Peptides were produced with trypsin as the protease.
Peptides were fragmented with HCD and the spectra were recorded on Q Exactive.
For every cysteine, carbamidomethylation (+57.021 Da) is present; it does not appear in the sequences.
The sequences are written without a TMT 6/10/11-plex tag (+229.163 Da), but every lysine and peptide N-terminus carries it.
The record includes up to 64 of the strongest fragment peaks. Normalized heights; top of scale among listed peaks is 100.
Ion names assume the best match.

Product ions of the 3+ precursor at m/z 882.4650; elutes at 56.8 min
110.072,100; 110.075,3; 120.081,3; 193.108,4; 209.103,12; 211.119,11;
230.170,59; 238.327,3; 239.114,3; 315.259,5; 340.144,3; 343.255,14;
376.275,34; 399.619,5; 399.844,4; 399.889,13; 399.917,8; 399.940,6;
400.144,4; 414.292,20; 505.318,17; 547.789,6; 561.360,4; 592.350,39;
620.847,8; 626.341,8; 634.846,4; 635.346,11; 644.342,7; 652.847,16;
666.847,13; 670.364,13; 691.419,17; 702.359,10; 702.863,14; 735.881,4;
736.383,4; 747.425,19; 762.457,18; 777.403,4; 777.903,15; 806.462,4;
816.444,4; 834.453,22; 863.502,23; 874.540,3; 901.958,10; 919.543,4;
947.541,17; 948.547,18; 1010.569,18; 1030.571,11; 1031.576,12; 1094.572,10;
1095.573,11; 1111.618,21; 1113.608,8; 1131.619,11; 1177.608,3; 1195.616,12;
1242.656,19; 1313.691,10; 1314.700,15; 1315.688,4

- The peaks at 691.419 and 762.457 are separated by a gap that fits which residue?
  Peak-to-peak difference 71.038; matches alanine (A), residue mass 71.037.

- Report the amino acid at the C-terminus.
  K (lysine).

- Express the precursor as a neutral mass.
  M = (m/z − 1.00728) × 3 = 2644.373 Da.

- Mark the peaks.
  - y1 +K, 376.275
- y2 +E, 505.318
- y3 +S, 592.350
- y4 +V, 691.419
- y5 +A, 762.457
- y6 +T, 863.502
- y7 +F, 1010.569
- y8 +T, 1111.618
- y9 +M, 1242.656
- y10 +A, 1313.691
- b1 +L, 343.255
- b2 +A, 414.292
- b3 +F, 561.360
- b5 +GE, 747.425
- b6 +S, 834.453
- b7 +L, 947.541
- b8 +M(+15.99), 1094.572
- b9 +T, 1195.616
- b10²⁺ +H, 666.847
- b11²⁺ +A, 702.359
- b6-H2O, 816.444
- b8-CH4SO, 1030.571
- b9-CH4SO, 1131.619
- b9-H2O, 1177.608
- a1, 315.259
- a6, 806.462
- a7, 919.543
- HA internal, 209.103
- TH-CO internal, 211.119
- TH internal, 239.114
- HAM internal, 340.144
- imm. H, 110.072
- imm. F, 120.081
- whole tag, 230.170
- b11²⁺+i, 702.863
- b7+i, 948.547
- b8-CH4SO+i, 1031.576
- b8+i, 1095.573
- y10+i, 1314.700

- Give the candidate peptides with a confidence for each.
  {"LAFGESLM(+15.99)THAMTFTAVSEK": 0.99}

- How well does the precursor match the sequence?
  The calculated m/z is 882.4622, so the error is +3.2 ppm.

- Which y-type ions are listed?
  y1, y2, y3, y4, y5, y6, y7, y8, y9 and y10.

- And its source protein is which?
  Bleomycin hydrolase (Blmh, P70645), residues 363 to 382.